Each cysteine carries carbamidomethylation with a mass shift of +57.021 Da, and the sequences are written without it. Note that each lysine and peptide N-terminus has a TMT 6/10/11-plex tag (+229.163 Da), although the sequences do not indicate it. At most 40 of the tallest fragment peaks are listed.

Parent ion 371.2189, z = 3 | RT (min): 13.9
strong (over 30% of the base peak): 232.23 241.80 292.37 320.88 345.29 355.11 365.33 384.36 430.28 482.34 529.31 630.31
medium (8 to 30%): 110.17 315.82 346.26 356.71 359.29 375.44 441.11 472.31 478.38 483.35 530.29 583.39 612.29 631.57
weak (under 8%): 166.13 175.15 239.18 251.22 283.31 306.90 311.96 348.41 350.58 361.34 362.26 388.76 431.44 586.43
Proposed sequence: EAVTHIGR (0.99)
Mods: only the fixed ones
Precursor error: +0.0 ppm
Share of listed intensity explained: 75%
Cleavages seen: 7 of 7
Taxon: Homo sapiens
Neutral mass: 1110.635 Da
Annotated peaks:
m/z 175.15: y1
m/z 232.23: y2
m/z 345.29: y3
m/z 482.34: y4
m/z 241.80: y4++
m/z 583.39: y5
m/z 292.37: y5++
m/z 359.29: b1
m/z 430.28: b2
m/z 529.31: b3
m/z 630.31: b4
m/z 315.82: b4++
m/z 384.36: b5++
m/z 441.11: b6++
m/z 283.31: y5-H2O++
m/z 306.90: b4-H2O++
m/z 375.44: b5-H2O++
m/z 365.33: prec-H2O+++
m/z 110.17: imm H
m/z 431.44: b2 iso1
m/z 483.35: y4 iso1
m/z 530.29: b3 iso1

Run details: Species sampled: Homo sapiens. Experimental condition: run type: fraction series; material: hiPSC-derived pancreatic endocrine cells and adult pancreatic islets (mixed in TMT pool); extract: basic pH reversed-phase peptide fraction. The sample was digested using trypsin. Spectra were recorded on Orbitrap Fusion using CID fragmentation. Fragment tolerance: 0.5 m/z.